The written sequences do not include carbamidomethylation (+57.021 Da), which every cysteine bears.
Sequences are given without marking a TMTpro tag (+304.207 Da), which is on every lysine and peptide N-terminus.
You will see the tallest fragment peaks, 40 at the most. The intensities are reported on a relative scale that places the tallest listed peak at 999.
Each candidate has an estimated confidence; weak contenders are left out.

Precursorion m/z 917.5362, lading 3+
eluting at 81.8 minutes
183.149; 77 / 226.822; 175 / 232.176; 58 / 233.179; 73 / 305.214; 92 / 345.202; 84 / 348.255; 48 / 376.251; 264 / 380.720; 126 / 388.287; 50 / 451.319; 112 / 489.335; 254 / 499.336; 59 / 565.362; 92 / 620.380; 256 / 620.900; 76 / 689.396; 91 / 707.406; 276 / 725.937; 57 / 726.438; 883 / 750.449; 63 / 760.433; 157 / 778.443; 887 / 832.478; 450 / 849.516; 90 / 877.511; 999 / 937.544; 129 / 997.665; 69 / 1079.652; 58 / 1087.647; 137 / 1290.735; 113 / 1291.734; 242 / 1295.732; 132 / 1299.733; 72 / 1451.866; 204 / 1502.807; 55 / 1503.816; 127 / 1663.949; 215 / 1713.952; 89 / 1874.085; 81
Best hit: ALMSAVPIPDPDLEKNK
Confidence in the match: firm, 99%
Modified residues: only the fixed ones | Bond coverage: 11 of 16 | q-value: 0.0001 | Neutral mass: 2749.587 Da | Order taken from the database: P7-I8, P9-D10, P11-E14
Fragment ions: cleaved tag 305.214; a1 348.255; b1 376.251; y1 451.319; b2 489.335; y3++ 499.336; y2 565.362; b3 620.380; b4-H2O 689.396; b4 707.406; y7++ 726.438; a5 750.449; b5-H2O 760.433; b5 778.443; y9++ 832.478; a6 849.516; b6 877.511; y11++ 937.544; y3 997.665; b8 1087.647; b10 1299.733; y7 1451.866; y9 1663.949; y11 1874.085

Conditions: Digestion enzyme: trypsin. Data acquired on Orbitrap Fusion Lumos.